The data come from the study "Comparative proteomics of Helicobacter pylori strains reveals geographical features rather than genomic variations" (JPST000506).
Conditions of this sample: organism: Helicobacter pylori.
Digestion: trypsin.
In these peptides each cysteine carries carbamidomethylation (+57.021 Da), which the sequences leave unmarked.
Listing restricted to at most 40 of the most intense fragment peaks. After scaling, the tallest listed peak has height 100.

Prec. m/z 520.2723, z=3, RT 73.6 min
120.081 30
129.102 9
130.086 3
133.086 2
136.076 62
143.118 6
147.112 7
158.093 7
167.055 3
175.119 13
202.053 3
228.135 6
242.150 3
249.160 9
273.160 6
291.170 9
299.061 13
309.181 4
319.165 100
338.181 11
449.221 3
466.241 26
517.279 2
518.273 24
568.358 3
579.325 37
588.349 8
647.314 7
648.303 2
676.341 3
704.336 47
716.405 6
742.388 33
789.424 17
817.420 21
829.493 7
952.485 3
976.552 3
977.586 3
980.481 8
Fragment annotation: y(1)+ +R at 175.119, y(2)+ +Y at 338.181, y(3)+ +Q at 466.241, y(4)+ +L at 579.325, y(5)+ +Y at 742.388, b(4)+ at 518.273, b(5)+ +E at 647.314, b(6)+ +G at 704.336, b(7)+ +I at 817.420, b(8)+ +Y at 980.481, y(1)-NH3+ at 158.093, b(2)-NH3++ at 120.081, a(6)+ at 676.341, a(7)+ at 789.424, a(8)+ at 952.485, int LQ at 242.150, imm. Y at 136.076
Hits:
* RVFDEGIYLQYR | 0.50
* RVFDEGLYLQYR | 0.50
Mass alone cannot separate the I and L versions.